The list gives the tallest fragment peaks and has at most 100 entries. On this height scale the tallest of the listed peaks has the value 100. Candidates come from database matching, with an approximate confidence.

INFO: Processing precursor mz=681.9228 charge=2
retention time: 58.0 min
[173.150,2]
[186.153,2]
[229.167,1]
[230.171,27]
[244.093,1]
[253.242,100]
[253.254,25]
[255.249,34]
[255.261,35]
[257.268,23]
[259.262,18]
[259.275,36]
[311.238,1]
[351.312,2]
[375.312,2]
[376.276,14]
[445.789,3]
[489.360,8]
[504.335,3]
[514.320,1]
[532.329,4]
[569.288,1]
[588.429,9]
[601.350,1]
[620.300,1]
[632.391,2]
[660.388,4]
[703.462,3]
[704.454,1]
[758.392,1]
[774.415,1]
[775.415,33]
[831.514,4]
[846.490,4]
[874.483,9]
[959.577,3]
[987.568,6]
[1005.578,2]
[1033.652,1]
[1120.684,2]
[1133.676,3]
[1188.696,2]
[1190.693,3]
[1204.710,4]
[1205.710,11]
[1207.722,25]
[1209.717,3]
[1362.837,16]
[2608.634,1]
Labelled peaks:
376.276  y1 +K[TMT6plex]
489.360  y2 +I
588.429  y3 +V
703.462  y4 +D
831.514  y5 +Q
532.329  b3 +SSK[TMT6plex]
660.388  b4 +Q
775.415  b5 +D
874.483  b6 +V
987.568  b7 +I
514.320  b3-H2O
758.392  b5-NH3
504.335  a3
632.391  a4
846.490  a6
959.577  a7
1362.837  p
230.171  intact tag
Proposed peptide: SSK[TMT6plex]QDVIK[TMT6plex] [firm]
Monoisotopic mass: 1361.8284 Da; Matched intensity: 30%; Backbone bonds with an ion: 5 of 7; Protein match: Vitellogenin (MGAL_10B083961, A0A8B6F3S5); Position in protein: 2353-2360; Taxon: Mytilus galloprovincialis; Measured neutral mass: 1361.831 Da; Order taken from the database: S1-K3

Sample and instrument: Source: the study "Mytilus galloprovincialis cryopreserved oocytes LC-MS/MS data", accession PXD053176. The analysed material came from Mytilus galloprovincialis. Protease: trypsin. The mass spectrometer was LTQ Orbitrap Elite.